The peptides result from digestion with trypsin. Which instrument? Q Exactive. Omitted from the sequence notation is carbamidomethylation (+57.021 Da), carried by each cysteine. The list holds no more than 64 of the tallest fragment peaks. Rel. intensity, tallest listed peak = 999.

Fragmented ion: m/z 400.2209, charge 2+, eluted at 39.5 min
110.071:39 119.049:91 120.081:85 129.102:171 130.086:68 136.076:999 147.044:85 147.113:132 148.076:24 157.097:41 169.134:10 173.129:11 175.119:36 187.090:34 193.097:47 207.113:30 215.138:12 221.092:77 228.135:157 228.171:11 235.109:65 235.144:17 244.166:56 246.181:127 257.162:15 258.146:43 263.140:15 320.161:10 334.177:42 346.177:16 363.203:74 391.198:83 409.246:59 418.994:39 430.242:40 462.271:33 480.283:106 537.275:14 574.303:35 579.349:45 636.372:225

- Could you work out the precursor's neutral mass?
  The m/z less the proton mass (1.00728), all multiplied by 2, is 798.427 Da.

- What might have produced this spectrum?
  YGVAYVK
P(correct): 99%

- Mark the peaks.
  [(129.10, "y1-H2O"), (130.09, "y1-NH3"), (136.08, "Imm-Y"), (147.11, "y1"), (157.10, "int. GV"), (193.10, "a2"), (207.11, "int. AY-CO"), (221.09, "b2"), (228.14, "int. GVA"), (228.17, "y2-H2O"), (235.11, "int. AY"), (235.14, "int. YV-CO"), (246.18, "y2"), (263.14, "int. YV"), (320.16, "b3"), (334.18, "int. VAY"), (363.20, "a4"), (391.20, "b4"), (409.25, "y3"), (462.27, "y4-H2O"), (480.28, "y4"), (579.35, "y5"), (636.37, "y6")]